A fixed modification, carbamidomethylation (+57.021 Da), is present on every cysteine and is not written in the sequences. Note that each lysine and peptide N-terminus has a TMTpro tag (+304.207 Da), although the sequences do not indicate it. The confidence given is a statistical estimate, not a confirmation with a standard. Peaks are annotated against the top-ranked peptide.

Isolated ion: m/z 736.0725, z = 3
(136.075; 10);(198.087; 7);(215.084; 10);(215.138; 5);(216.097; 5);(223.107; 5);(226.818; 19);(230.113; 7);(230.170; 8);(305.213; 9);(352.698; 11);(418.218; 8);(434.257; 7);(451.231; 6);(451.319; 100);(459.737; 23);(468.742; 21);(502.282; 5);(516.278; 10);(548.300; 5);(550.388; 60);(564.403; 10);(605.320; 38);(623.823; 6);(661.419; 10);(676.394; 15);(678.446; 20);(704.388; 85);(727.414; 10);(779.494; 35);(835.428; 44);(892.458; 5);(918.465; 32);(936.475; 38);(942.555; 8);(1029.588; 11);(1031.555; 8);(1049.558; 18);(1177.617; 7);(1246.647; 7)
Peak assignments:
Imm-Y 136.075
internal QS-H2O 198.087
internal TL 215.138
internal QS 216.097
internal TQ 230.113
intact tag 305.213
b1 434.257
y1 451.319
b2 548.300
y2 550.388
b3 605.320
y3-NH3 661.419
a4 676.394
y3 678.446
b4 704.388
y4 779.494
b5 835.428
b6-H2O 918.465
b6 936.475
y5 942.555
y6 1029.588
b7-H2O 1031.555
b7 1049.558
b8 1177.617
b9-H2O 1246.647
Proposed peptides:
1. ENGVMTLQSYTQVK	0.99
PTMs: only the fixed ones | Molecular formula: C84[13C]14H162N20[15N]4O30S | Error: -0.2 ppm | Explained intensity: 79% | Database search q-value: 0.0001

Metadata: Proteins were cut into peptides with trypsin. The experiment used Orbitrap Fusion Lumos as its mass spectrometer.